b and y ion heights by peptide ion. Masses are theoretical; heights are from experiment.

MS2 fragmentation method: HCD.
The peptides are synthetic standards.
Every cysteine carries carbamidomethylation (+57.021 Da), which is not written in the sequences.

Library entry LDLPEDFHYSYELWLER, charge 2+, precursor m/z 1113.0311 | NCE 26
pk 716.41 105 = y5
pk 829.39 53 = y12^2
pk 942.43 947 = y14^2
pk 967.45 158 = b8
pk 998.98 1000 = y15^2
pk 1095.55 316 = y8
pk 1130.52 158 = b9
pk 1258.61 263 = y9
pk 1395.67 158 = y10

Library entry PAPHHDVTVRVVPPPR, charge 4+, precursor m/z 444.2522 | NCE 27
pk 169.10 210 = b2
pk 175.12 40 = y1
pk 233.64 10 = y4^2
pk 270.64 50 = b5^2
pk 328.15 80 = b6^2
pk 369.22 20 = y3
pk 377.69 20 = b7^2
pk 403.21 100 = b4
pk 436.91 40 = b12^3
pk 457.93 410 = y12^3
pk 466.28 90 = y4
pk 503.62 460 = y13^3
pk 510.82 100 = y9^2
pk 535.97 1000 = y14^3
pk 559.65 290 = y15^3
pk 560.35 220 = y10^2
pk 565.35 20 = y5
pk 617.87 350 = y11^2
pk 654.86 30 = b12^2
pk 664.41 20 = y6
pk 686.40 470 = y12^2
pk 754.93 50 = y13^2

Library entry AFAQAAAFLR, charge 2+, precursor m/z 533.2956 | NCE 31
pk 175.12 90 = y1
pk 219.11 660 = b2
pk 288.20 60 = y2
pk 290.15 180 = b3
pk 388.72 20 = y7^2
pk 418.21 40 = b4
pk 424.24 20 = y8^2
pk 435.27 140 = y3
pk 489.25 50 = b5
pk 506.31 240 = y4
pk 560.28 20 = b6
pk 577.35 580 = y5
pk 648.38 1000 = y6
pk 776.44 480 = y7
pk 847.48 760 = y8
pk 994.55 10 = y9

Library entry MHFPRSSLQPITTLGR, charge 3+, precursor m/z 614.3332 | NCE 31
pk 175.12 60 = y1
pk 269.11 640 = b2
pk 345.22 20 = y3
pk 379.23 120 = y7^2
pk 416.18 220 = b3
pk 422.20 20 = b7^2
pk 446.27 70 = y4
pk 478.74 20 = b8^2
pk 542.77 260 = b9^2
pk 547.32 370 = y5
pk 591.30 60 = b10^2
pk 660.40 110 = y6
pk 713.41 590 = y13^2
pk 757.46 740 = y7
pk 786.95 1000 = y14^2
pk 855.48 160 = y15^2
pk 885.52 20 = y8
pk 956.48 150 = b8
pk 1084.54 190 = b9

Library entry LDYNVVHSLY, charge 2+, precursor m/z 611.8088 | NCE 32
pk 182.08 730 = y1
pk 229.12 830 = b2
pk 295.17 60 = y2
pk 382.20 30 = y3
pk 392.18 120 = b3
pk 421.21 50 = b7^2
pk 464.73 50 = b8^2
pk 497.75 50 = y8^2
pk 506.22 130 = b4
pk 519.26 1000 = y4
pk 605.29 140 = b5
pk 618.32 410 = y5
pk 704.36 60 = b6
pk 717.39 210 = y6
pk 831.44 350 = y7
pk 841.42 120 = b7
pk 928.45 270 = b8
pk 994.50 330 = y8
pk 1041.54 50 = b9
pk 1109.53 290 = y9

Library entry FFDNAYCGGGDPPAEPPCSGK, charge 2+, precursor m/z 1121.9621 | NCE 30
pk 204.13 20 = y2
pk 291.17 20 = y3
pk 410.17 10 = b3
pk 451.20 20 = y4
pk 524.21 20 = b4
pk 548.25 110 = y5
pk 595.25 80 = b5
pk 645.30 1000 = y6
pk 758.31 20 = b6
pk 774.35 40 = y7
pk 918.35 20 = b7
pk 942.43 40 = y9
pk 1039.49 450 = y10
pk 1204.44 40 = b11
pk 1325.58 40 = y14

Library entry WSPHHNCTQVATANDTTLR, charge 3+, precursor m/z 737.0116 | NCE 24
pk 175.12 45 = y1
pk 274.12 167 = b2
pk 446.23 76 = y8^2
pk 481.75 61 = y9^2
pk 490.30 121 = y4
pk 508.23 45 = b4
pk 510.71 136 = b8^2
pk 531.28 45 = y10^2
pk 574.74 849 = b9^2
pk 605.33 76 = y5
pk 624.27 985 = b10^2
pk 659.79 833 = b11^2
pk 710.31 273 = b12^2
pk 719.37 500 = y6
pk 745.83 151 = b13^2
pk 782.87 45 = y14^2
pk 790.41 500 = y7
pk 802.85 91 = b14^2
pk 891.45 909 = y8
pk 919.93 61 = y16^2
pk 962.49 1000 = y9
pk 968.46 424 = y17^2
pk 1011.97 45 = y18^2
pk 1020.41 61 = b8
pk 1061.56 394 = y10
pk 1189.62 121 = y11
pk 1247.54 61 = b10

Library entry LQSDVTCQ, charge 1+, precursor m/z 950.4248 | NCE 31
pk 147.08 180 = y1
pk 242.15 790 = b2
pk 307.11 1000 = y2
pk 329.18 160 = b3
pk 408.15 590 = y3
pk 444.21 600 = b4
pk 543.28 230 = b5
pk 644.33 120 = b6

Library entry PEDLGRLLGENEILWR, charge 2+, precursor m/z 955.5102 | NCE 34
pk 175.12 300 = y1
pk 227.10 50 = b2
pk 342.13 170 = b3
pk 361.20 80 = y2
pk 455.21 30 = b4
pk 474.28 50 = y3
pk 587.37 140 = y4
pk 597.81 50 = b11^2
pk 662.33 160 = b12^2
pk 668.34 90 = b6
pk 699.90 30 = y11^2
pk 718.87 30 = b13^2
pk 728.41 30 = y12^2
pk 781.42 30 = b7
pk 784.95 1000 = y13^2
pk 830.45 110 = y6
pk 842.46 230 = y14^2
pk 894.50 40 = b8
pk 906.98 20 = y15^2
pk 959.49 20 = y7
pk 1016.52 150 = y8
pk 1080.57 80 = b10
pk 1129.60 160 = y9
pk 1194.61 30 = b11
pk 1242.68 160 = y10
pk 1323.65 140 = b12
pk 1436.74 50 = b13
pk 1549.82 70 = b14
pk 1735.90 50 = b15